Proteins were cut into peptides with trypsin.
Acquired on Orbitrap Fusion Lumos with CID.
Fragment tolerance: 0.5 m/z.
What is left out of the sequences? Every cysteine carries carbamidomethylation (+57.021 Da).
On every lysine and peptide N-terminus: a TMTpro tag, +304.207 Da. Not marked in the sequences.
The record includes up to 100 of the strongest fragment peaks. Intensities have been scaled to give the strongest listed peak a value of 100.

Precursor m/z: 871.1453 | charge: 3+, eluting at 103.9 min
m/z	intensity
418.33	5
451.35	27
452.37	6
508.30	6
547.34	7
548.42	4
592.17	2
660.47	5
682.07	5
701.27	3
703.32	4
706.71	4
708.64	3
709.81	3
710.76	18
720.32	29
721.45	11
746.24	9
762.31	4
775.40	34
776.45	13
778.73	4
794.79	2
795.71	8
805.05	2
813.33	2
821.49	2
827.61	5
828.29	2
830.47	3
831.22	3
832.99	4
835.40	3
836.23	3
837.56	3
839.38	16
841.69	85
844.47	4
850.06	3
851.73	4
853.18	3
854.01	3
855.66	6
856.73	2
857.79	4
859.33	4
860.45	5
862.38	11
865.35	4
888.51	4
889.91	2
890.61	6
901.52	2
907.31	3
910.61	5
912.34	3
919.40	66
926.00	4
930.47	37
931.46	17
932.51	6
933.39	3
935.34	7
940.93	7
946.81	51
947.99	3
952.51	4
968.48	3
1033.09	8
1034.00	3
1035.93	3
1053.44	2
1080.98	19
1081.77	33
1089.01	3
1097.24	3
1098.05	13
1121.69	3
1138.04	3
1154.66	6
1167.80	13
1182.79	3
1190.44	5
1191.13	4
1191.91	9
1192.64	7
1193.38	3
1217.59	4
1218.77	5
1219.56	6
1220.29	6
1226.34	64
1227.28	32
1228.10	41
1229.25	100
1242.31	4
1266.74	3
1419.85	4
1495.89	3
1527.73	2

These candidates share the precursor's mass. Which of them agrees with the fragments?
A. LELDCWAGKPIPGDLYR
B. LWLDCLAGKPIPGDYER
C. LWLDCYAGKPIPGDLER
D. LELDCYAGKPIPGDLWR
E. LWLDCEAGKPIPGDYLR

(A)
The b and y ion matches total 25 for A, 8 for B, 9 for C, 14 for D and 19 for E.

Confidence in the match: confident, 99%
What each peak is: 418.33 = b1, 451.35 = y3, 452.37 = y3 isotope, 547.34 = b2, 660.47 = b3, 682.07 = y9^2, 710.76 = y10^2, 720.32 = y6, 721.45 = y6 isotope, 746.24 = y11^2, 775.40 = b4, 776.45 = b4 isotope, 839.38 = y12^2, 841.69 = b9^2, 919.40 = y13^2, 930.47 = y8, 931.46 = y8 isotope, 935.34 = b5, 946.81 = b11^2, 1033.09 = y15^2, 1080.98 = b14^2, 1098.05 = y16^2, 1192.64 = b7, 1419.85 = y10